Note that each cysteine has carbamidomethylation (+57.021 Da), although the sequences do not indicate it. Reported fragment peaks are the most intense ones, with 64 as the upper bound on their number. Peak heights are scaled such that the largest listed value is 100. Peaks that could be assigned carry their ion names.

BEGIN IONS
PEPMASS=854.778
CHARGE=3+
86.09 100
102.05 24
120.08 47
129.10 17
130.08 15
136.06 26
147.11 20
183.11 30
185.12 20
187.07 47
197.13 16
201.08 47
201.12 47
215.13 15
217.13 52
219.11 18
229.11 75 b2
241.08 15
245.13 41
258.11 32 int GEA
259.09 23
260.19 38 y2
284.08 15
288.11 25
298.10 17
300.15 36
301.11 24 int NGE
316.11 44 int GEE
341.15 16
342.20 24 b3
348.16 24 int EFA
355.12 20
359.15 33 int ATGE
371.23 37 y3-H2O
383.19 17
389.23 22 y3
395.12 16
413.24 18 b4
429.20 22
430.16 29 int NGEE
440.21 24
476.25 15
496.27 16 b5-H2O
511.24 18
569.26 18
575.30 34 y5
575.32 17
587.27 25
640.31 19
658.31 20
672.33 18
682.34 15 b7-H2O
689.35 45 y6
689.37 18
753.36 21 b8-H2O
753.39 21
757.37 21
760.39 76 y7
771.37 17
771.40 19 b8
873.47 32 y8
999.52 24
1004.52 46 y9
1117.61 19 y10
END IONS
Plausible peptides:
1) LDIATGEAVEFAEVLMIANGEEIK (99%)
PTMs: none | Calculated mass: 2561.2935 Da | Share of listed intensity explained: 40% | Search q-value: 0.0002 | Source protein: Large ribosomal subunit protein bL21 (rplU, A6TEK5) | Protein's organism: Klebsiella pneumoniae | Order not fixed by the main ion series: L1-D2, T5-A8, V9-V14, G20-E21, I23-K24

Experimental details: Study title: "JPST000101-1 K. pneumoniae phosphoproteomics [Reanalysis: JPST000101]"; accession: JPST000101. The sample derives from Klebsiella pneumoniae. Experimental condition: extract: phosphopeptide enrichment. Enzyme: trypsin. These spectra were measured on TripleTOF 5600.